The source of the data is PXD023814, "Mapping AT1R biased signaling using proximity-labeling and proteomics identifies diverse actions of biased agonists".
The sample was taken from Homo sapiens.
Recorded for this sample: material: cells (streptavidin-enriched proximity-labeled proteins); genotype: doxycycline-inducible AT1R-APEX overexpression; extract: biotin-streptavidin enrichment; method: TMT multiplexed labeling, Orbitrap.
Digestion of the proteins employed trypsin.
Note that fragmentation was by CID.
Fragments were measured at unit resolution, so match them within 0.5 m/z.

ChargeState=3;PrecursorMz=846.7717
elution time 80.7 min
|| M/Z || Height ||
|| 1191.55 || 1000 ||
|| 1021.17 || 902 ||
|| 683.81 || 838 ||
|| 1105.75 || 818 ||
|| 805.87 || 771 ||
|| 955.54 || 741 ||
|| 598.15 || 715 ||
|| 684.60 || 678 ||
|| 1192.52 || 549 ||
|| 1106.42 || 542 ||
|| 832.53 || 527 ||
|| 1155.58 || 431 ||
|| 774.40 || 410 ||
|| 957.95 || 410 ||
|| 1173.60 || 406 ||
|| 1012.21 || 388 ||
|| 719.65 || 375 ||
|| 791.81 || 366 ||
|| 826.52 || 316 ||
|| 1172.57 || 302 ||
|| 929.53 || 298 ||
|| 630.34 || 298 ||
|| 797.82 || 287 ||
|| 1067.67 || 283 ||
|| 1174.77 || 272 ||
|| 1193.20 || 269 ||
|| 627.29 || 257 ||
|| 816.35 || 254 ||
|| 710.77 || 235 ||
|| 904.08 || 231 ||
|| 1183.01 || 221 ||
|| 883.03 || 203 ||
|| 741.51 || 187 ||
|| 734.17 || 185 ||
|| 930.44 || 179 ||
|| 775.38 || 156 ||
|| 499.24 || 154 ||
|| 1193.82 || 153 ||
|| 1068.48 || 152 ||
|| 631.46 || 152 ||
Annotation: 630.34 y5 | 816.35 y7 +GE | 929.53 y8 +I | 1172.57 y10 +NE | 883.03 y15++ | 1105.75 y20++ | 627.29 b5 | 774.40 b6 +F | 683.81 b11++ | 805.87 b13++ +NE | 1183.01 b20++ | 1173.60 b20-H2O++ | 499.24 b3 or y4-H2O | 631.46 y5 iso1 | 775.38 b6 iso1 | 930.44 y8 iso1
Top hit: (+229.16)-VGIGAFPTEQDNEIGELLQTR plus a sodium ion in place of a proton (+21.982 Da), site not determined
How sure: weak, 40%
Observed mass: 2537.293 Da